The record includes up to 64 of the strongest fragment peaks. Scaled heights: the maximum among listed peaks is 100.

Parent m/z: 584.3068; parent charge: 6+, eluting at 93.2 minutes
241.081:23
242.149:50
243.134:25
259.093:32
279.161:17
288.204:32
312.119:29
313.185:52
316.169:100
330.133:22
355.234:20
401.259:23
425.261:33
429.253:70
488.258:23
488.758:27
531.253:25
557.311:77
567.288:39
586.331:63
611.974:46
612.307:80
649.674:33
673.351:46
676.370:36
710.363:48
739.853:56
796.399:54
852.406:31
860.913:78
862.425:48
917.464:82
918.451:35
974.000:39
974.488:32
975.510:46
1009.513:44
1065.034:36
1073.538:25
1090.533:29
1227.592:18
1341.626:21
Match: MALIQLGSVEEAIQALIELHNHDLGENHHLR
Conf.: firm
Modified residues: none
Molecular formula: C152H246N46O47S
Theoretical neutral mass: 3499.7994 Da
Precursor error: -0.7 ppm
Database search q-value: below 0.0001
Measured neutral mass: 3499.797 Da
Peak identities: 288.20 -> y2 +LR, 425.26 -> y3 +H, 676.37 -> y5 +NH, 862.43 -> y7 +GE, 975.51 -> y8 +L, 488.26 -> y8^2, 1090.53 -> y9 +D, 1227.59 -> y10 +H, 1341.63 -> y11 +N, 739.85 -> y12^2 +H, 796.40 -> y13^2 +L, 860.91 -> y14^2 +E, 917.46 -> y15^2 +I, 611.97 -> y15^3, 974.00 -> y16^2 +L, 649.67 -> y16^3, 1009.51 -> y17^2 +A, 673.35 -> y17^3, 1073.54 -> y18^2 +Q, 316.17 -> b3 +MAL, 429.25 -> b4 +I, 557.31 -> b5 +Q, 852.41 -> y14-NH3^2, 1065.03 -> y18-NH3^2, 401.26 -> a4, 241.08 -> int EE-H2O, 242.15 -> int IQ, 243.13 -> int IE, 259.09 -> int EE, 313.19 -> int AIQ, 355.23 -> int LIQ, 488.76 -> y8^2+i, 612.31 -> y15^3+i

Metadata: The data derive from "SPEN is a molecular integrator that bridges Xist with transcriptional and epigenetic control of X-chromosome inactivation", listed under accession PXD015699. Material from Mus musculus was analysed. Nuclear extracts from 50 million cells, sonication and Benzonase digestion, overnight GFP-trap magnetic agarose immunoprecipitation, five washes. Sample conditions: material: nuclear extract; extract: GFP-trap immunoprecipitate. The protein sample was treated with trypsin for digestion. Measured on Q Exactive HF-X (HCD).